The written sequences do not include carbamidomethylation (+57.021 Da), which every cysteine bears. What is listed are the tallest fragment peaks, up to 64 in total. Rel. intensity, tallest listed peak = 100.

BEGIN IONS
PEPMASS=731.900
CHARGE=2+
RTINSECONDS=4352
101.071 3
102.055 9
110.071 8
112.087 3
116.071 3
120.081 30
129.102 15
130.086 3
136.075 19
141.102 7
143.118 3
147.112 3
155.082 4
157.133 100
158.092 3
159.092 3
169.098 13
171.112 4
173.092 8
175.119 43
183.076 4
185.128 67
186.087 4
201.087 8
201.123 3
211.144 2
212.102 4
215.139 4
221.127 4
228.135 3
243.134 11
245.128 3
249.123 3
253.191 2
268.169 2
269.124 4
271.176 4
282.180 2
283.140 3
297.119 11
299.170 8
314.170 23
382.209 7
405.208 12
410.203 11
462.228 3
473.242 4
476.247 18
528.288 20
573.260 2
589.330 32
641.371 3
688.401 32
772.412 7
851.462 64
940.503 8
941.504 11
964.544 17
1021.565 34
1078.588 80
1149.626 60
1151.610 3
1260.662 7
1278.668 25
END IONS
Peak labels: 157.133 (a2), 1078.588 (y10), 185.128 (b2), 851.462 (y7), 1149.626 (y11), 175.119 (y1), 1021.565 (y9), 688.401 (y6), 589.330 (y5), 1278.668 (y12), 314.170 (b3), 136.075 (imm(Y)), 476.247 (y4), 964.544 (y8), 405.208 (y3), 243.134 (int. LE), 102.055 (imm(E)), 201.087 (int. EA), 173.092 (int. AT), 299.170 (int. AGGL), 1260.662 (y12-H2O), 183.076 (int. EA-H2O), 215.139 (int. LE-CO), 171.112 (int. GL), 155.082 (int. AT-H2O), 186.087 (int. AGG), 112.087 (imm(R-NH3)), 228.135 (int. GGL), 158.092 (y1-NH3), 143.118 (int. GL-CO)
Putative peptide: ALEAGGLYVLATER
Estimated confidence: 0.99
PTMs: none
Molecular formula: C65H107N17O21
Calculated monoisotopic mass: 1461.7827 Da
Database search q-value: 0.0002
Precursor neutral mass: 1461.785 Da
Likely also present: YAEM[Oxidation]GYTAAFEPAMLPANAR [z=3] - 528.288 (y5), 641.371 (y6), 772.412 (y7), 940.503 (y9)

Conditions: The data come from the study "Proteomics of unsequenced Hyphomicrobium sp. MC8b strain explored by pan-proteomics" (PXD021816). The sample was sourced from Hyphomicrobium sp. MC8b. Conditions of this sample: strain: MC8b; material: cells; medium: mineral minimal medium; time: exponential phase; genome: PRJEB40967. Protein digestion was performed with trypsin. The spectra were recorded on Q Exactive HF.